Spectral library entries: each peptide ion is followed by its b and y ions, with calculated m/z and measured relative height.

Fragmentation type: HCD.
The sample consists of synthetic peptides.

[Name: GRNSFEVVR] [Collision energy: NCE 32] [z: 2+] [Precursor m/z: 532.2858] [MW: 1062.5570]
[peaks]
889.453=0.37 b8
850.442=0.46 y7
790.384=0.44 b7
736.399=0.23 y6
691.316=0.51 b6
649.367=0.23 y5
502.298=0.10 y4
373.256=0.21 y3
214.130=0.10 b2
175.119=1.00 y1
END

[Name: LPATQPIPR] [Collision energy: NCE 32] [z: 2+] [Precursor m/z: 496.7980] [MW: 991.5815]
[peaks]
879.505=0.31 y8
782.452=0.76 y7
721.424=0.01 b7
711.415=0.60 y6
610.367=0.22 y5
608.340=0.02 b6
511.287=0.05 b5
482.309=1.00 y4
440.256=0.89 y8(2+)
385.256=0.03 y3
383.229=0.05 b4
282.181=0.06 b3
272.172=0.14 y2
241.658=0.01 y4(2+)
211.144=0.18 b2
175.119=0.04 y1
END

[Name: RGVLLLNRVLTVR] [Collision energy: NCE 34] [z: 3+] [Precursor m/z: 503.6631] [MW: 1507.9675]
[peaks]
766.493=0.05 b7
676.940=0.56 y12(2+)
667.935=0.30 b12(2+)
652.450=0.16 b6
648.430=0.09 y11(2+)
618.401=0.46 b11(2+)
598.896=0.14 y10(2+)
587.388=0.35 y5
567.877=0.21 b10(2+)
542.353=0.10 y9(2+)
539.366=0.57 b5
511.335=0.09 b9(2+)
488.319=0.42 y4
485.811=0.06 y8(2+)
461.801=0.42 b8(2+)
429.269=0.05 y7(2+)
426.282=0.29 b4
375.235=0.20 y3
372.248=0.05 y6(2+)
326.729=0.02 b6(2+)
313.198=0.07 b3
274.187=0.06 y2
270.187=0.03 b5(2+)
244.663=0.01 y4(2+)
214.130=0.02 b2
175.119=1.00 y1
END

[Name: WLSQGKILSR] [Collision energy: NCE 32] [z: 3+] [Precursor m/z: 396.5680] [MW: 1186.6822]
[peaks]
888.526=0.11 y8
813.462=0.01 b7
801.494=0.18 y7
673.436=0.85 y6
616.414=0.16 y5
572.283=0.01 b5
501.309=0.41 y9(2+)
488.319=1.00 y4
444.767=0.74 y8(2+)
407.235=0.01 b7(2+)
401.251=0.09 y7(2+)
387.203=0.04 b3
375.235=0.96 y3
337.221=0.08 y6(2+)
308.711=0.05 y5(2+)
300.171=0.03 b2
262.151=0.56 y2
244.663=0.02 y4(2+)
175.119=0.50 y1
END